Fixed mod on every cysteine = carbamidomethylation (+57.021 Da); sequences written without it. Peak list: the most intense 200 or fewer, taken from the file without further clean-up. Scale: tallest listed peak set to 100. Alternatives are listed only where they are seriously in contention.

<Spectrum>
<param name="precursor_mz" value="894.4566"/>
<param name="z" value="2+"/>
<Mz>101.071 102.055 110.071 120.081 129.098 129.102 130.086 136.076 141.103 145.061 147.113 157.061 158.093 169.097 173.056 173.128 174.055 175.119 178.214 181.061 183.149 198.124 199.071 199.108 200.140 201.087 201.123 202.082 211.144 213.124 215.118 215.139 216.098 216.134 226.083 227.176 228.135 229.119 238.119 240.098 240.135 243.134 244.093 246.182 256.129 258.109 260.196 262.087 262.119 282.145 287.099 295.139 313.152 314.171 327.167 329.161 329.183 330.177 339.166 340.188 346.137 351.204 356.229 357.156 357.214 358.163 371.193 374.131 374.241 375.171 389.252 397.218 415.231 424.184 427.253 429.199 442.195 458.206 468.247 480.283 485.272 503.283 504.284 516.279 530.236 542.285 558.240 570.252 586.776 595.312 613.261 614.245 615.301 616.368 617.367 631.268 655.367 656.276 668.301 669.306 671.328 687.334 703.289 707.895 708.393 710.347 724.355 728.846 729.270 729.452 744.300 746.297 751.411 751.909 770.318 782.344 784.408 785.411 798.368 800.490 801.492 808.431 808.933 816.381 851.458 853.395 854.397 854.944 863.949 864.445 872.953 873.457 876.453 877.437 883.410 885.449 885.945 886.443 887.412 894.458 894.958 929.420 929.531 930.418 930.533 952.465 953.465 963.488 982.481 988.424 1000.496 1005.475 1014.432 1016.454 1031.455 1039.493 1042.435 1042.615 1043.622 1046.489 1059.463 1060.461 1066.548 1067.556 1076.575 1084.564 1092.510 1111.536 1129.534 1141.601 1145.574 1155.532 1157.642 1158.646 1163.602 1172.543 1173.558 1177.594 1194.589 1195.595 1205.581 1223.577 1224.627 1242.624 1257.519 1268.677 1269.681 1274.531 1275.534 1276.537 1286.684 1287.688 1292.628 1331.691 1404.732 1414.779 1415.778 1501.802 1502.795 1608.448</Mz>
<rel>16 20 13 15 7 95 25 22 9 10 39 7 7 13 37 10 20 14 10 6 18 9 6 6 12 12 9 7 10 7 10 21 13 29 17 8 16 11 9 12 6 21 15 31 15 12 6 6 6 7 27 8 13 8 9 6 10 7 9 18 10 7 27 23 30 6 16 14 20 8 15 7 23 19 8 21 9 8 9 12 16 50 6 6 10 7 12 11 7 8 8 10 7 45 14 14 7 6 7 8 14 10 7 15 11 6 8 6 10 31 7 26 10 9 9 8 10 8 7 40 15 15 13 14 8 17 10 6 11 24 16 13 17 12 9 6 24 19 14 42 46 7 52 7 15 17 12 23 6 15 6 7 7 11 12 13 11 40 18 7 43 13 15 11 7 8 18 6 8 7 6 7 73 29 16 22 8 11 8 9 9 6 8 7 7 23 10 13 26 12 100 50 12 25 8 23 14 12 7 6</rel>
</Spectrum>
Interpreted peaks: 101.07 Q immonium, 102.06 E immonium, 129.10 y(1)-H2O, 130.09 y(1)-NH3, 147.11 y(1), 198.12 internal SK-H2O, 200.14 internal QV-CO, 201.09 internal EA, 201.12 internal DL-CO, 215.14 internal LE-CO, 216.13 internal SK, 227.18 internal LL, 228.14 internal QV, 229.12 internal DL, 240.10 internal EQ-H2O, 243.13 internal LE, 246.18 y(2), 258.11 internal EQ, 314.17 internal LEA, 356.23 y(3)-H2O, 357.21 y(3)-NH3, 358.16 internal EDL, 371.19 internal LEQ, 374.24 y(3), 427.25 internal LEAL, 429.20 internal DLEA, 485.27 y(4)-H2O, 503.28 y(4), 504.28 y(4)+i, 586.78 b(10)(2+), 616.37 y(5), 617.37 y(5)+i, 707.90 y(12)(2+), 708.39 y(12)(2+)+i, 729.45 y(6), 751.41 y(13)(2+), 751.91 y(13)(2+)+i, 800.49 y(7), 801.49 y(7)+i, 885.45 parent-H2O(2+), 885.95 parent-NH3(2+), 886.44 parent-NH3(2+)+i, 894.46 parent(2+), 894.96 parent(2+)+i, 929.53 y(8), 930.53 y(8)+i, 988.42 b(8), 1042.44 b(9)-NH3, 1042.62 y(9), 1043.62 y(9)+i, 1157.64 y(10), 1158.65 y(10)+i, 1172.54 b(10), 1173.56 b(10)+i, 1268.68 y(11)-H2O, 1269.68 y(11)-H2O+i, 1286.68 y(11), 1287.69 y(11)+i, 1414.78 y(12), 1415.78 y(12)+i, 1501.80 y(13), 1502.80 y(13)+i
Ranked matches:
1. (ac)-EN(deam)SKEDLEALLEQVK: 0.90
Mods: acetylation on the N-terminus and deamidation on N2
Formula: C76H126N18O31
Calculated mass: 1786.8836 Da
Share of listed intensity explained: 48%
Bonds covered: 13 of 14
Neutral mass: 1786.899 Da
Residues the ladder does not order: E1-N2

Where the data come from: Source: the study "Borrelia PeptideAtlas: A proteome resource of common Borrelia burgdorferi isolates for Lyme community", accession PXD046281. The sample material stems from Borreliella burgdorferi. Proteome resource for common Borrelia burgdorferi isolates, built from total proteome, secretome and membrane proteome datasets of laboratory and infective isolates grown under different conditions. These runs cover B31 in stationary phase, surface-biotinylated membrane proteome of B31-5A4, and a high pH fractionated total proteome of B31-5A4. Conditions of this sample: run type: fraction series; strain: B31-5A4; extract: total proteome, high pH reversed-phase fractionation; fraction: fraction 11.